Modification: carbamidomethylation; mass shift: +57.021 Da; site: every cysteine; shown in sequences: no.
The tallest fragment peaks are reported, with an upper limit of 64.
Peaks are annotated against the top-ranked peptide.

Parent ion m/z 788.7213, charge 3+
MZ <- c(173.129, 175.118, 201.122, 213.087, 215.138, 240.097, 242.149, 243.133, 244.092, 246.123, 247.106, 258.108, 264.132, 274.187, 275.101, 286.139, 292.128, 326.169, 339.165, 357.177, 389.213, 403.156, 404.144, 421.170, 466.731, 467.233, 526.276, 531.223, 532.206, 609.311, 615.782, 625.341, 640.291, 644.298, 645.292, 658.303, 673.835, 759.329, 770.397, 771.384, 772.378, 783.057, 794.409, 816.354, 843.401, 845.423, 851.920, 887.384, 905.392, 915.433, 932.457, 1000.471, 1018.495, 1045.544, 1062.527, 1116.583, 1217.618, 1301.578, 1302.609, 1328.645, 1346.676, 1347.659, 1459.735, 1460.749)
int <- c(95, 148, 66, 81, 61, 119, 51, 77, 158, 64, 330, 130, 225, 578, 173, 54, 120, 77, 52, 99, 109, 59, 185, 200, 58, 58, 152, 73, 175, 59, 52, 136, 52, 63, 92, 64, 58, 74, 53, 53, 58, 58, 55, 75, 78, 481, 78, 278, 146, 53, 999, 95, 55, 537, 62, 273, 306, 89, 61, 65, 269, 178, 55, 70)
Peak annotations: y8 at 932.457, y2 at 274.187, y9 at 1045.544, y7 at 845.423, y11 at 1217.618, b8-H2O at 887.384, y10 at 1116.583, y12 at 1346.676, a2 at 264.132, b3 at 421.170, b3-NH3 at 404.144, b4-NH3 at 532.206, b2-NH3 at 275.101, DGA internal at 244.092, y4 at 526.276, y1 at 175.118, b8 at 905.392, y5 at 625.341, EQ internal at 258.108, b2 at 292.128, EQ-H2O internal at 240.097, y3 at 389.213, QID internal at 357.177, IS-CO internal at 173.129, b9-H2O at 1000.471, b5-NH3 at 645.292, b12-H2O at 1301.578, y16^2+ at 851.920, y16-NH3^2+ at 843.401, IE internal at 243.133, b7-H2O at 816.354, b6-H2O at 759.329, b4-H2O at 531.223, y13 iso1 at 1460.749, IS internal at 201.122, y12-H2O at 1328.645, b5-H2O at 644.298, IE-CO internal at 215.138, b3-H2O at 403.156, y11^2+ at 609.311, y8^2+ iso1 at 467.233, y12^2+ at 673.835, y8^2+ at 466.731, b9 at 1018.495, y13 at 1459.735, y15^2+ at 794.409, IDG internal at 286.139, y6-H2O at 770.397, y6-NH3 at 771.384, y8-NH3 at 915.433, QI internal at 242.149
ID: QYEQIDGAIETAISGYVHDVR (confidence 99%)
Elemental formula: C103H158N28O36 | Precursor mass error: +1.1 ppm | Share of listed intensity explained: 87% | Bonds covered: 16 of 20 | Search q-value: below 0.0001 | Species: Bacillus atrophaeus | Order taken from the database: Q1-Y2, Q4-I5, G7-A8, G15-Y16

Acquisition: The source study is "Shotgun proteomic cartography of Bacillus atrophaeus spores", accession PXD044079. This sample is of Bacillus atrophaeus ATCC 9372 origin. Sample details: strain: ATCC 9372; material: spores; extract: SDS-PAGE single band, trypsin digest. Proteolysis was carried out with trypsin. The instrument was Q Exactive HF.